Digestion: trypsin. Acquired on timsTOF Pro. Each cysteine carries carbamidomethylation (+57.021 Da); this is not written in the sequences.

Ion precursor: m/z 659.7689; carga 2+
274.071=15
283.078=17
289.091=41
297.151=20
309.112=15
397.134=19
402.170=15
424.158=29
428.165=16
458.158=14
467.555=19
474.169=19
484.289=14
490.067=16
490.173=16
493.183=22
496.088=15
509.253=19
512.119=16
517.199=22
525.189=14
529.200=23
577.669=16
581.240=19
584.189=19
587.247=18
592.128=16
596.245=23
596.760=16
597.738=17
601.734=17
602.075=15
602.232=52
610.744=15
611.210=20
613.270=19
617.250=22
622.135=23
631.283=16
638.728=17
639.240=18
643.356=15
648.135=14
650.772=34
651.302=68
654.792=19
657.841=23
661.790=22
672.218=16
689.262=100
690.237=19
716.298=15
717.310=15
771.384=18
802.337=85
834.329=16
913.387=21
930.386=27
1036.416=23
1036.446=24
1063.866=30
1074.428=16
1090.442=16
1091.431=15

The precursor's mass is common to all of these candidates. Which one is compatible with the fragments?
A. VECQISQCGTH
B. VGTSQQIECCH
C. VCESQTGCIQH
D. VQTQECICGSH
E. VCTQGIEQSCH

Option A, VECQISQCGTH. The b and y ion matches total 7 for A, 0 for B, 0 for C, 1 for D and 0 for E.

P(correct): 0.98
Matched peaks:
- y4, 474.169
- b4, 517.199
- y10-NH3++, 601.734
- y5, 602.232
- prec-H2O++, 650.772
- y6-NH3, 672.218
- y6, 689.262
- b6, 717.310
- y7, 802.337
- y8-NH3, 913.387
- y8, 930.386
- y9, 1090.442